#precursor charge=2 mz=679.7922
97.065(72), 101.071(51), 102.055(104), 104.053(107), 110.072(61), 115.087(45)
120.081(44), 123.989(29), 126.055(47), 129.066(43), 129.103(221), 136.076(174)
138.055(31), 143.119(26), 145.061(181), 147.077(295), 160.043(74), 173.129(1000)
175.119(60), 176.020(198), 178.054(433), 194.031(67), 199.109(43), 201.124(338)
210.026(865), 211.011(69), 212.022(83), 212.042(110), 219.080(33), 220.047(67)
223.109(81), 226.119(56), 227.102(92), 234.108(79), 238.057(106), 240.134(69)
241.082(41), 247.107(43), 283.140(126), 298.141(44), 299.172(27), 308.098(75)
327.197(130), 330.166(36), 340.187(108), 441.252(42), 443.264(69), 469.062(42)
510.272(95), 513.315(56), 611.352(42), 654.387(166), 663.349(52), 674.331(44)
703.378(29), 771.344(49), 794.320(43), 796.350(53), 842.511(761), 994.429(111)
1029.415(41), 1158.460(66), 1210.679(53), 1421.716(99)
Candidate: SLEEEKYDMSGA
ID confidence: 99%
Close rivals: n/a
Mass error: -0.7 ppm
Explained intensity: 31%
Bonds covered: 6 of 11
From protein: Caspase-14 (CASP14, P31944)
Order not shown by the fragments: S1-L2, K6-D8, G11-A12
Assignments: a2 (173.129); b2 (201.124); y2 (147.077); imm(Y) (136.076); b8 (994.429); imm(M) (104.053); imm(E) (102.055); y3 (234.108); y10 (1158.460); y7 (771.344); y2-H2O (129.066); y9 (1029.415); b3 (330.166)

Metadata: Sample organism: Homo sapiens. Sample conditions: material: eccrine sweat; clinical group: healthy. Digestion protease: trypsin. The spectra were recorded on Q Exactive Plus. Charge deconvolution was applied to those fragments whose charge was readable.